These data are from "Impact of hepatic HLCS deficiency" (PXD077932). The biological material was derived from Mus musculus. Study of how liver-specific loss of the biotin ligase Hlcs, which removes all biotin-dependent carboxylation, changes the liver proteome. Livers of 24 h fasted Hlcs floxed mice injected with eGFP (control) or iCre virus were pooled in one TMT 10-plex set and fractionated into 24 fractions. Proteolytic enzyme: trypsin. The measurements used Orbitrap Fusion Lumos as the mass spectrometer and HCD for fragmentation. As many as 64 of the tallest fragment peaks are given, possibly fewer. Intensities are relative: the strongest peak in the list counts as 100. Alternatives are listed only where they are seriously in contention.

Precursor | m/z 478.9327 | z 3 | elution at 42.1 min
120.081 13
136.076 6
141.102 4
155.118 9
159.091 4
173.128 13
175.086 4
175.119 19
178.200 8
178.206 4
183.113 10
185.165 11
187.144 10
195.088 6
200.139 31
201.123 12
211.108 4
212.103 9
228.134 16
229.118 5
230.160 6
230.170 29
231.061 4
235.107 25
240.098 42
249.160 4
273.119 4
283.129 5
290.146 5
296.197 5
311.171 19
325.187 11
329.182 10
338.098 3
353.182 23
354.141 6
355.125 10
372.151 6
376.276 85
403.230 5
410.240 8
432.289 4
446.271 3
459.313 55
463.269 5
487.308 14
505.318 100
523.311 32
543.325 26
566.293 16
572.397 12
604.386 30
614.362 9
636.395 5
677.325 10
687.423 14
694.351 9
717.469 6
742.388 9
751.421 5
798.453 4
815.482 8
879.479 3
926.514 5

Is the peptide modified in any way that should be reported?
Yes. Modification(s): oxidation on M9 and a TMT 6/10/11-plex tag on K10.

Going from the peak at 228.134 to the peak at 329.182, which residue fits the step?
The spacing of 101.048 matches threonine (T), whose residue mass is 101.048.

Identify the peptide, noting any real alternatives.
NLTVQQDIM[+15.9949]K[+229.1629] - confident

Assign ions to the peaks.
m/z 200.139: a(2)
m/z 211.108: b(2)-NH3
m/z 228.134: b(2)
m/z 230.170: tag ion
m/z 311.171: b(3)-H2O
m/z 329.182: b(3)
m/z 372.151: int QQD
m/z 376.276: y(1)
m/z 410.240: b(4)-H2O
m/z 459.313: y(2)-CH4SO
m/z 523.311: y(2)
m/z 572.397: y(3)-CH4SO
m/z 636.395: y(3)
m/z 687.423: y(4)-CH4SO
m/z 751.421: y(4)
m/z 815.482: y(5)-CH4SO
m/z 879.479: y(5)

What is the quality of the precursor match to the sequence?
The calculated m/z is 478.9323, so the error is +0.8 ppm.

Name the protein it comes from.
Hydroxyacylglutathione hydrolase, mitochondrial (Hagh, Q99KB8), residues 42 to 51.